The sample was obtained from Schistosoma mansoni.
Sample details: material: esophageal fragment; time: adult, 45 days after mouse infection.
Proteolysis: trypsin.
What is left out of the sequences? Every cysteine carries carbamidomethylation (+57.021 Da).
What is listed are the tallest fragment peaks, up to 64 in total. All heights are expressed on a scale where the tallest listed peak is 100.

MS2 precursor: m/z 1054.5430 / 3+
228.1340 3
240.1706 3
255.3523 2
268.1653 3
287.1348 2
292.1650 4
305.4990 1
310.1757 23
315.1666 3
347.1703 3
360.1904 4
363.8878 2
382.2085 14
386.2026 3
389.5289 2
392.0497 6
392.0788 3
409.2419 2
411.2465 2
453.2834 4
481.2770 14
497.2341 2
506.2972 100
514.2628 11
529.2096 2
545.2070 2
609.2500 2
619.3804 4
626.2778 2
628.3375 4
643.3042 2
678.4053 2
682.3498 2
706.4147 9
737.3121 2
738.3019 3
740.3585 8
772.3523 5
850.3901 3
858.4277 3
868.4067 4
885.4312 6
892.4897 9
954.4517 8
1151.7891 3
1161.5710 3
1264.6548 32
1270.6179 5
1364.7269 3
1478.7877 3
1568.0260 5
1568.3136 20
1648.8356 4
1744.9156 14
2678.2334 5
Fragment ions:
310.1757 y2
409.2419 y3
506.2972 y4
619.3804 y5
706.4147 y6
892.4897 y7
1264.6548 y11
1744.9156 y16
287.1348 b3
514.2628 b5
643.3042 b6
772.3523 b7
885.4312 b8
1270.6179 b12
292.1650 y2-H2O
497.2341 b5-NH3
626.2778 b6-NH3
868.4067 b8-NH3
954.4517 b9-H2O
228.1340 internal NI
268.1653 internal PGI
315.1666 internal SVQ
347.1703 internal QAF
360.1904 internal PVY
382.2085 internal PGIN
386.2026 internal SVQA
481.2770 internal PGINV
Best candidate: TNANIEEISVQAFPGINVGSDLWSIPVYK
Reliability: confident
Modified residues: none
Formula: C144H221N35O45
Calculated mass: 3160.6081 Da
Share of listed intensity explained: 74%
Bond coverage: 14 of 28
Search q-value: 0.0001
Order not shown by the fragments: T1-A3, N4-I5, S9-A12, P14-V18, G19-L22, Y28-K29